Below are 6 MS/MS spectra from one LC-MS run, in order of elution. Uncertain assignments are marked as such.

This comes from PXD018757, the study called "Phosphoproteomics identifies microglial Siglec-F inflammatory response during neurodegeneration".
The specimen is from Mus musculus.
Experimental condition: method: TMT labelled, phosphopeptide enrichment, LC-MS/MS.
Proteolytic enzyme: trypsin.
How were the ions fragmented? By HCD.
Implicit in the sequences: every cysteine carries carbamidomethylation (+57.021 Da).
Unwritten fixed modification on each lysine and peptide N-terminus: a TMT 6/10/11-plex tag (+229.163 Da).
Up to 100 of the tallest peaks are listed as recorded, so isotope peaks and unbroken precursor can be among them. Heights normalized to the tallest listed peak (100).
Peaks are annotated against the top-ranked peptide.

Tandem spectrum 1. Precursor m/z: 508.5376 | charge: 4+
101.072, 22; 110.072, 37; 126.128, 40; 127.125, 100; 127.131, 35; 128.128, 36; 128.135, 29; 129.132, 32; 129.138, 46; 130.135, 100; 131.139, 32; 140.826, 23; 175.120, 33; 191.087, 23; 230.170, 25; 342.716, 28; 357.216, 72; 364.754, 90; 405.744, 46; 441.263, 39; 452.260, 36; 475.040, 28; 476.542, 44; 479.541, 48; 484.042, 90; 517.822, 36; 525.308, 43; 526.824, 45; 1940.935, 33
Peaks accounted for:
101.072 → imm. Q
126.128 → tag reporter
127.125 → tag reporter
127.131 → tag reporter
128.128 → tag reporter
128.135 → tag reporter
129.132 → tag reporter
129.138 → tag reporter
130.135 → tag reporter
131.139 → tag reporter
175.120 → y1
230.170 → tag ion
357.216 → b4++
364.754 → y4++
405.744 → b5++
441.263 → b6++
484.042 → prec-H3PO4++++
525.308 → b8++
526.824 → y8-H3PO4++
Interpretation: RAQQPAPASS[Phospho]PVKR (moderate); or RAQQPAPAS[Phospho]SPVKR (very low)
Measured neutral mass: 2030.121 Da

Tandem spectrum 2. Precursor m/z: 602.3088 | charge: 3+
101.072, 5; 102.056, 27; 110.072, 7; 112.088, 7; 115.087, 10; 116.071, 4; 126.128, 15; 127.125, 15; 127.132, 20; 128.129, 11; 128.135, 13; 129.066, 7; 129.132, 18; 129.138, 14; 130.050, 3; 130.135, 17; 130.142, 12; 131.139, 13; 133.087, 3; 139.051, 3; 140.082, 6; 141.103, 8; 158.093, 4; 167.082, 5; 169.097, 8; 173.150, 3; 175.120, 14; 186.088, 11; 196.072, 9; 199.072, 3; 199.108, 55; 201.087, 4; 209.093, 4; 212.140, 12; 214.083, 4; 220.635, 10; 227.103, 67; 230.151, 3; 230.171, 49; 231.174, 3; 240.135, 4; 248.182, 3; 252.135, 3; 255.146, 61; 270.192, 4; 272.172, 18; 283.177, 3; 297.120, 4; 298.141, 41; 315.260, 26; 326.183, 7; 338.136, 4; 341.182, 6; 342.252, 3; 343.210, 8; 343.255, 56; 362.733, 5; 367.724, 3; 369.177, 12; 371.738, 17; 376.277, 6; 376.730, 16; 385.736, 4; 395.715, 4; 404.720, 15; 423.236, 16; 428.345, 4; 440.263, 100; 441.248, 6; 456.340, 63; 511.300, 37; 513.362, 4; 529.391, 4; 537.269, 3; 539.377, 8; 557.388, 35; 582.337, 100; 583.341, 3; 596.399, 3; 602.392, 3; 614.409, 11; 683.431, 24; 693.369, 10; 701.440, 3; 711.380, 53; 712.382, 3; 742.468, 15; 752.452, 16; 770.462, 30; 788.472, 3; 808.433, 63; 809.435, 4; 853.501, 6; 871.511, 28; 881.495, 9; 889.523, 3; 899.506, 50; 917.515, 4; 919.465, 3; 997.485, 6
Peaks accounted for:
102.056 → imm. E
112.088 → imm. R-NH3
126.128 → tag reporter
127.125 → tag reporter
127.132 → tag reporter
128.129 → tag reporter
128.135 → tag reporter
129.132 → tag reporter
129.138 → tag reporter
130.135 → tag reporter
130.142 → tag reporter
131.139 → tag reporter
141.103 → int(AP-CO)
158.093 → y1-NH3
169.097 → int(AP)
175.120 → y1
199.108 → int(EP-CO)
201.087 → int(EA)
209.093 → int(EP-H2O)
220.635 → y4++
227.103 → int(EP)
230.171 → tag ion
231.174 → tag ion isotope
240.135 → int(AAP)
255.146 → y2-NH3
272.172 → y2
298.141 → int(PEA)
315.260 → a1
326.183 → y3-NH3
343.210 → y3
343.255 → b1
369.177 → int(PEAA)
395.715 → y8-H2O++
404.720 → y8++
423.236 → y4-NH3
428.345 → a2
440.263 → y4
456.340 → b2
511.300 → y5
529.391 → a3
537.269 → int(PEAAPA)
539.377 → b3-H2O
557.388 → b3
582.337 → y6
583.341 → y6 isotope
596.399 → b4-H2O
614.409 → b4
683.431 → b5-H2O
693.369 → y7-H2O
701.440 → b5
711.380 → y7
712.382 → y7 isotope
770.462 → b6-H3PO4
808.433 → y8
809.435 → y8 isotope
899.506 → b7-H3PO4
919.465 → y9-H2O
997.485 → b7
Interpretation: ILTGSS[Phospho]EPEAAPAPR (high); or ILTGS[Phospho]SEPEAAPAPR (very low)
Formula: C72[13C]4H127N19[15N]O28P
Measured neutral mass: 1803.905 Da

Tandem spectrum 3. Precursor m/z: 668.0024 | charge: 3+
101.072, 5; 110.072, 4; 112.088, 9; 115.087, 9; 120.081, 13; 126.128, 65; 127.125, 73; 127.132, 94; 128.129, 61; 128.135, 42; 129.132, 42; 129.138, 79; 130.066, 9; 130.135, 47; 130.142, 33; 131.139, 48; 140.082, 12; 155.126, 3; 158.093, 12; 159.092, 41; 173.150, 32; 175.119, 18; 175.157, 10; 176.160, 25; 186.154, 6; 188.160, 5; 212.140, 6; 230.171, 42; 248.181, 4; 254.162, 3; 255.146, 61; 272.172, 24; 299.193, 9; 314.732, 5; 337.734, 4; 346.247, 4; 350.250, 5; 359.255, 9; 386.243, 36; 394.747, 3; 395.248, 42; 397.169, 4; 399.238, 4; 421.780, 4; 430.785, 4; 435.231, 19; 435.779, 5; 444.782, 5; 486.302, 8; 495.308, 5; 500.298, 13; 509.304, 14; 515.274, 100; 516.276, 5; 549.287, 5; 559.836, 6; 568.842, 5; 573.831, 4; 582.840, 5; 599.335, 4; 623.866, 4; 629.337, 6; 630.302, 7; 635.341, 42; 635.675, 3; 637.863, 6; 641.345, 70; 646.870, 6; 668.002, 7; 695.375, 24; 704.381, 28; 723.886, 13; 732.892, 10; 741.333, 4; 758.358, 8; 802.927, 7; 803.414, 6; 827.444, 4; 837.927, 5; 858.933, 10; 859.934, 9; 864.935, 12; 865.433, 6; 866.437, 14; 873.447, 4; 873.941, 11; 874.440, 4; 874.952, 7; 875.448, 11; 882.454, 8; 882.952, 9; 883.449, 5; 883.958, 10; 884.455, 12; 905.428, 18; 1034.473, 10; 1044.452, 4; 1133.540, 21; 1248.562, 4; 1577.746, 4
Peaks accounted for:
101.072 → imm. Q
112.088 → imm. R-NH3
120.081 → imm. F
126.128 → tag reporter
127.125 → tag reporter
127.132 → tag reporter
128.129 → tag reporter
128.135 → tag reporter
129.132 → tag reporter
129.138 → tag reporter
130.135 → tag reporter
130.142 → tag reporter
131.139 → tag reporter
158.093 → y1-NH3
159.092 → imm. W
175.119 → y1
230.171 → tag ion
254.162 → y2-H2O
255.146 → y2-NH3
272.172 → y2
386.243 → b3-H3PO4++
397.169 → b1
435.231 → b3++
435.779 → b4-H3PO4++
500.298 → b5-H3PO4++
515.274 → y4
516.276 → y4 isotope
549.287 → b5++
573.831 → b6-H3PO4++
630.302 → y5
635.341 → prec-H3PO4+++
635.675 → prec-H3PO4+++ isotope
637.863 → b7-H3PO4++
668.002 → prec+++
695.375 → b8-H3PO4++
723.886 → b9-H3PO4++
741.333 → y6-NH3
758.358 → y6
803.414 → y11++
905.428 → y7
1034.473 → y8
1133.540 → y9
1248.562 → y10
Interpretation: S[Phospho]KDVEFQDGWPR (very high)
Formula: C81[13C]8H135N20[15N]2O28P
Measured neutral mass: 2000.985 Da

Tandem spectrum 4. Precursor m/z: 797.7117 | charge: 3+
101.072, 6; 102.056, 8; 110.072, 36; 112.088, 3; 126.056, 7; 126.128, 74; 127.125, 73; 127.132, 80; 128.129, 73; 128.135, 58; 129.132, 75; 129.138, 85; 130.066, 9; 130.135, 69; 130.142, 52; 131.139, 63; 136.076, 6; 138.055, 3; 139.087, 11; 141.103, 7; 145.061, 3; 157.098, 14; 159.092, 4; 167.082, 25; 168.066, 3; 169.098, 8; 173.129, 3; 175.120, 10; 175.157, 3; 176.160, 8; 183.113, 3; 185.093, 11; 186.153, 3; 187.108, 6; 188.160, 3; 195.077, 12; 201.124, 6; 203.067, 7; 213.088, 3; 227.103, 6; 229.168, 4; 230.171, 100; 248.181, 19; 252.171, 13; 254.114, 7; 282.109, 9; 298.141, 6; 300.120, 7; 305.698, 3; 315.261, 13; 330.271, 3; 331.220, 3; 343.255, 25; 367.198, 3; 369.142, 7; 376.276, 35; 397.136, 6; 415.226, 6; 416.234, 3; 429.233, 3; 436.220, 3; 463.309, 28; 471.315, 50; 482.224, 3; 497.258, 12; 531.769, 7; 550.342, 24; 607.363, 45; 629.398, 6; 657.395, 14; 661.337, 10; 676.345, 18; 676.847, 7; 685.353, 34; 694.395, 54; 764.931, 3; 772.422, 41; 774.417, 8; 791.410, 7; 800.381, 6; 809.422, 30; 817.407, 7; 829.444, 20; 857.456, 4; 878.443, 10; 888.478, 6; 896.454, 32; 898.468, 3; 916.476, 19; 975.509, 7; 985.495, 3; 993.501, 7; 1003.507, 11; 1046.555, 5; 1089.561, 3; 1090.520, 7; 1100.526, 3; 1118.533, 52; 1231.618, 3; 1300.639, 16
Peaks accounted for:
101.072 → imm. Q
126.128 → tag reporter
127.125 → tag reporter
127.132 → tag reporter
128.129 → tag reporter
128.135 → tag reporter
129.132 → tag reporter
129.138 → tag reporter
130.135 → tag reporter
130.142 → tag reporter
131.139 → tag reporter
145.061 → int(GS)
157.098 → int(PS-CO)
159.092 → imm. W
167.082 → int(PS-H2O)
185.093 → int(PS)
203.067 → int(SD)
230.171 → tag ion
282.109 → int(PSD-H2O)
300.120 → int(PSD)
315.261 → a1
343.255 → b1
376.276 → y1
463.309 → y2
471.315 → b2
497.258 → y8++
531.769 → y9-H3PO4++
550.342 → y3
607.363 → y4
629.398 → a3
657.395 → b3
694.395 → y5
772.422 → b4
791.410 → y6-H2O
809.422 → y6
829.444 → b5
878.443 → y7-H2O
888.478 → a6
896.454 → y7
898.468 → b6-H2O
916.476 → b6
975.509 → a7
985.495 → b7-H2O
993.501 → y8
1003.507 → b7
1100.526 → b8-H2O
1118.533 → b8
1231.618 → b9
1300.639 → b10-H3PO4
Interpretation: LQWDGSSDLS[Phospho]PSDSGSSK (very high)
Formula: C92[13C]8H158N23[15N]2O40P
Measured neutral mass: 2390.113 Da

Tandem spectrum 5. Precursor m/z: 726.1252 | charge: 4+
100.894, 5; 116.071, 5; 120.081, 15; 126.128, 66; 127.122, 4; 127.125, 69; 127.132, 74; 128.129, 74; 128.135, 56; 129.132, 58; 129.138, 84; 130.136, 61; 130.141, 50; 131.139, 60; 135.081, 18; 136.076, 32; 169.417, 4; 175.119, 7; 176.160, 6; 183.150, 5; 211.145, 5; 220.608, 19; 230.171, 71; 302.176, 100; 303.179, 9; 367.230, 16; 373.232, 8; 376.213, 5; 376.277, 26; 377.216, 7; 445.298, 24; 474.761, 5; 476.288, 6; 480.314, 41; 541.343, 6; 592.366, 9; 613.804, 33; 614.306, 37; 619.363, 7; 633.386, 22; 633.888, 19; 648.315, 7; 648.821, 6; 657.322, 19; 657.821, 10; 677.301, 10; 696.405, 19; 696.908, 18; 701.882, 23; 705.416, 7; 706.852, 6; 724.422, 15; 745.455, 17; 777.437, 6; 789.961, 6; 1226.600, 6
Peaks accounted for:
120.081 → imm. F
126.128 → tag reporter
127.122 → tag reporter
127.125 → tag reporter
127.132 → tag reporter
128.129 → tag reporter
128.135 → tag reporter
129.132 → tag reporter
129.138 → tag reporter
130.136 → tag reporter
130.141 → tag reporter
131.139 → tag reporter
136.076 → imm. Y
230.171 → tag ion
376.277 → y1
474.761 → b7++
541.343 → y6++
592.366 → y3-H2O
613.804 → b9++
614.306 → b9++ isotope
633.386 → y8++
633.888 → y8++ isotope
648.315 → b10-H2O++
648.821 → b10-H2O++ isotope
657.322 → b10++
657.821 → b10++ isotope
696.405 → y10-H3PO4++
696.908 → y10-H3PO4++ isotope
706.852 → b11++
724.422 → y5
1226.600 → b9
Interpretation: RAETFGGYDSVGS[Phospho]PSKGGSFK (high)
Formula: C117[13C]12H201N29[15N]3O41P
Measured neutral mass: 2900.472 Da

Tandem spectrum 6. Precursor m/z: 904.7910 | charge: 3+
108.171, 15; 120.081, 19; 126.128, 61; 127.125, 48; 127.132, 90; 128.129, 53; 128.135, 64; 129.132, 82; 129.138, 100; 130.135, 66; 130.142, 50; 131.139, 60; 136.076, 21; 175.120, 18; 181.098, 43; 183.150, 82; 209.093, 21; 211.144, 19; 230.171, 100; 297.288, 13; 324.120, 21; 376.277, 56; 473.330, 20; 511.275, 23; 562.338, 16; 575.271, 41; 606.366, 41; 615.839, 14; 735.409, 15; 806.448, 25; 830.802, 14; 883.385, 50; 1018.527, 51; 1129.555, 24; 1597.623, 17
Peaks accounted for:
126.128 → tag reporter
127.125 → tag reporter
127.132 → tag reporter
128.129 → tag reporter
128.135 → tag reporter
129.132 → tag reporter
129.138 → tag reporter
130.135 → tag reporter
130.142 → tag reporter
131.139 → tag reporter
230.171 → tag ion
376.277 → y1
575.271 → b3-H3PO4
606.366 → y3
735.409 → y4
806.448 → y5
883.385 → b5
1018.527 → y7
Interpretation: M[Oxidation]ES[Phospho]PIPILPLPT[Phospho]PDAETEK (high)
Formula: C109[13C]8H194N22[15N]2O42P2S
Measured neutral mass: 2711.351 Da